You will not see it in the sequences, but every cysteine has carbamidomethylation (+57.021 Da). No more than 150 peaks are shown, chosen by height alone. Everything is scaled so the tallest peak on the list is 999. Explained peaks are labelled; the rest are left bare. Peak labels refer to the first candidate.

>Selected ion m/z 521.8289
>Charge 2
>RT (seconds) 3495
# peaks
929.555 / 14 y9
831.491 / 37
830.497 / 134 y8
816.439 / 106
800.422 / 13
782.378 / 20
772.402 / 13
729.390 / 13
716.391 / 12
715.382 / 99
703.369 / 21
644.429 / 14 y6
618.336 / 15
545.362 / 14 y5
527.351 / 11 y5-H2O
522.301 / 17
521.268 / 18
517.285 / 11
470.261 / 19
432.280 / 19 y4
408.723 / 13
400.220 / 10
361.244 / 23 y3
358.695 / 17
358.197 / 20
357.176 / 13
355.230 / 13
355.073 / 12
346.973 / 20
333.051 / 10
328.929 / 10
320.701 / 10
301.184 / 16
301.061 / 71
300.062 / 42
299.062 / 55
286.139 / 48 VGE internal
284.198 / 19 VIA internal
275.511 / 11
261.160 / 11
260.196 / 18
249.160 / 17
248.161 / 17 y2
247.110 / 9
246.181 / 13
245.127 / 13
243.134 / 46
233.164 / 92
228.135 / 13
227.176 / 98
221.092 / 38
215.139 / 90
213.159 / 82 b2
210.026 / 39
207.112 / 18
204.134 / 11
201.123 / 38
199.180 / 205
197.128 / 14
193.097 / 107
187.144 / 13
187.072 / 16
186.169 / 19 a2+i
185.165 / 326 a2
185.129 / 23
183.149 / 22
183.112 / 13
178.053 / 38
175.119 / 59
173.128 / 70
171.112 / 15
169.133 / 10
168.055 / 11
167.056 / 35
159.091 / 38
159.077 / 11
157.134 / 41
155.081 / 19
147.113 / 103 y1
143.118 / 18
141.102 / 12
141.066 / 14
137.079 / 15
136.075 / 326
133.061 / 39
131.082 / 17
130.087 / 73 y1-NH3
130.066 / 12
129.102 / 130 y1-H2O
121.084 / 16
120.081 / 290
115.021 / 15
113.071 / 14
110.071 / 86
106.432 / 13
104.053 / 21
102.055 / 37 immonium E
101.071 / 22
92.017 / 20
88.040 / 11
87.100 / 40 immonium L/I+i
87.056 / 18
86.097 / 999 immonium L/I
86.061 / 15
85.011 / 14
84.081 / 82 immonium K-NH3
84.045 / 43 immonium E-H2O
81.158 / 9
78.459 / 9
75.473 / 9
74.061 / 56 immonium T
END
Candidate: LVGEVIALTK
How sure: high
Chemical formula: C48H87N11O14; Calculated mass: 1041.6434 Da; Error: -0.1 ppm; Backbone bonds with an ion: 8 of 9; Observed mass: 1041.643 Da

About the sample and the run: The peptides result from digestion with trypsin. Tandem mass spectra were obtained on Q Exactive HF.